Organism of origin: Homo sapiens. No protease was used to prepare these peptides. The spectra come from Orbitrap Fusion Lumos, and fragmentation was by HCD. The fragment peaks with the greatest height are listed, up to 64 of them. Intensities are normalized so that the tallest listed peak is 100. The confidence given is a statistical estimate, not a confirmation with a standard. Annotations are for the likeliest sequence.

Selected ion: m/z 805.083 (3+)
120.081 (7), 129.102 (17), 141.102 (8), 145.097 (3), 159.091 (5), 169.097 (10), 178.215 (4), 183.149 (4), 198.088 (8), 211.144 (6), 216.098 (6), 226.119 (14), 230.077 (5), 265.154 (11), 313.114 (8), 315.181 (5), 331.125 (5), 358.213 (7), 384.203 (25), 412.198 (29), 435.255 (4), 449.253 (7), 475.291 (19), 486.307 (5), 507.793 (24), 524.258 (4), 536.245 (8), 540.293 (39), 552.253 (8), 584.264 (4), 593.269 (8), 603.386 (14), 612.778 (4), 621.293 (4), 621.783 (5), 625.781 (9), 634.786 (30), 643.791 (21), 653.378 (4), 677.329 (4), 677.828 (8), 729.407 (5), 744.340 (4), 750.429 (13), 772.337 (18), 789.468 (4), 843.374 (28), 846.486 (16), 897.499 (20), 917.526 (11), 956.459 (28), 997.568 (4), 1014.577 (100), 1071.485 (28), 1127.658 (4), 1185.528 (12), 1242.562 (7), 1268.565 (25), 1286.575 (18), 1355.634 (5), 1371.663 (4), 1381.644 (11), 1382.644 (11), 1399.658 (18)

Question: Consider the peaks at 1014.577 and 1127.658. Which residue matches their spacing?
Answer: The separation is 113.081, consistent with leucine or isoleucine (L/I) at residue mass 113.084.

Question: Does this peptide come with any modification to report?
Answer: No, nothing to report.

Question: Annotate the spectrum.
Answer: 1014.577 = y9 | 540.293 = internal PAGWK | 634.786 = b12-H2O 2+ | 412.198 = internal PAGW | 1071.485 = b10 | 843.374 = b8 | 956.459 = b9 | 1268.565 = b12-H2O | 507.793 = y9 2+ | 643.791 = b12 2+ | 475.291 = y4 | 1399.658 = b13 | 1286.575 = b12 | 772.337 = b7 | 846.486 = y7 | 226.119 = internal PAG | 603.386 = y5 | 1185.528 = b11 | 265.154 = y2 | 1382.644 = b13-NH3 | 917.526 = y8 | 1381.644 = b13-H2O | 169.097 = internal PA | 198.088 = internal NT-H2O | 593.269 = b11 2+ | 536.245 = b10 2+ | 141.102 = internal PA-CO | 313.114 = internal DNT-H2O | 552.253 = b5 | 120.081 = immonium F | 358.213 = internal PLF | 211.144 = internal LP | 216.098 = internal NT | 315.181 = internal WK | 486.307 = internal KPLF | 159.091 = immonium W | 230.077 = internal DN | 331.125 = internal DNT | 524.258 = a5 | 1371.663 = a13 | 744.340 = a7 | 183.149 = internal LP-CO | 1127.658 = y10 | 789.468 = y6 | 584.264 = b11-H2O 2+ | 145.097 = a2

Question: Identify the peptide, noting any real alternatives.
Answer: TAQNHGYALDNTLPAGWKPLFV - 99%